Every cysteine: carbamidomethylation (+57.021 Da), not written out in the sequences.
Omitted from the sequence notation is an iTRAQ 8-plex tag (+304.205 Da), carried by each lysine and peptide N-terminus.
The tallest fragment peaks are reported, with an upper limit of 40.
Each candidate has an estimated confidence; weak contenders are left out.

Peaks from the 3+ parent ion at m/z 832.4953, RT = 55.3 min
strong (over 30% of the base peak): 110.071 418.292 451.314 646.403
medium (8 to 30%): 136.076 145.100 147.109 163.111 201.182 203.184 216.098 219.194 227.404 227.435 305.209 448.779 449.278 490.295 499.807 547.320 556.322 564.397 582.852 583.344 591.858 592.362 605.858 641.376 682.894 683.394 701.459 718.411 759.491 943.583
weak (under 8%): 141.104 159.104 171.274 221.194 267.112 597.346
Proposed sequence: LIDLHTNVATAVLEHIK
How sure: almost certain
Modified residues: only the fixed ones | Monoisotopic mass: 2494.4733 Da | Matched intensity: 68% | Bonds covered: 11 of 16 | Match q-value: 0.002 | Source protein: Sec1 family domain-containing protein 1 (SCFD1, A0A452FXC0) | Species: Capra hircus | Residues whose order the peaks leave open: I2-D3, T6-N7, T10-V12, L13-E14
Peak identities: imm(H) at 110.071; b3 at 646.403; y1 at 451.314; b1 at 418.292; b7^2 at 556.322; b8^2 at 605.858; b4 at 759.491; y2 at 564.397; b7-H2O^2 at 547.320; b10-NH3^2 at 683.394; b10-H2O^2 at 682.894; y3 at 701.459; y5 at 943.583; b11-H2O^2 at 718.411; b9^2 at 641.376; b5^2 isotope at 449.278; b5^2 at 448.779; b6-H2O^2 at 490.295; internal TN at 216.098; b8-NH3^2 at 597.346

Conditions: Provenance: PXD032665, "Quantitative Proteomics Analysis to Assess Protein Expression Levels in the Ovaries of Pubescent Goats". The sample material stems from Capra hircus. Sample conditions: strain: Anhui white goat; material: ovary; itraq mix: prepubertal and pubertal ovaries. Protein digestion was performed with trypsin. Which instrument? Q Exactive HF.